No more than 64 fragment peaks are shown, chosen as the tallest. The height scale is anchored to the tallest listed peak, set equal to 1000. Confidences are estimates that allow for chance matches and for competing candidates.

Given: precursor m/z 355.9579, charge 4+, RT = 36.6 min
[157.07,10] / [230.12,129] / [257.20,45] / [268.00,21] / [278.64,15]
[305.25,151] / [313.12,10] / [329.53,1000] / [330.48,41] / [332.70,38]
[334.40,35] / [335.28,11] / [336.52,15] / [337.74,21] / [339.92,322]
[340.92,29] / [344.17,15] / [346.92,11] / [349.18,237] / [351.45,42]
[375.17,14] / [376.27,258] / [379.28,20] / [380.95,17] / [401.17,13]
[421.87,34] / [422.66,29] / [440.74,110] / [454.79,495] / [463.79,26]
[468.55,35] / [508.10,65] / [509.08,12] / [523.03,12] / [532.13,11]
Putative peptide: (tmt)-YDRPFHK(tmt)
Confidence: 99%
Elemental formula: C61[13C]8H103N15[15N]2O15 | Neutral mass: 1419.802 Da | Order taken from the database: Y1-D2, P4-F5
What each peak is: b5²⁺ = 454.79, y1 = 376.27, b6³⁺ = 349.18, y5³⁺ = 305.25, b2 = 508.10, y2²⁺ = 257.20, b3²⁺ = 332.70, b2 isotope = 509.08

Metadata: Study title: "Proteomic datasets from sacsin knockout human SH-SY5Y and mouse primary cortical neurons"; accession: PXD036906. The sample originates from Mus musculus. Digested with trypsin. Fragmentation type: CID. Low-resolution MS/MS; allow 0.5 m/z on fragment masses.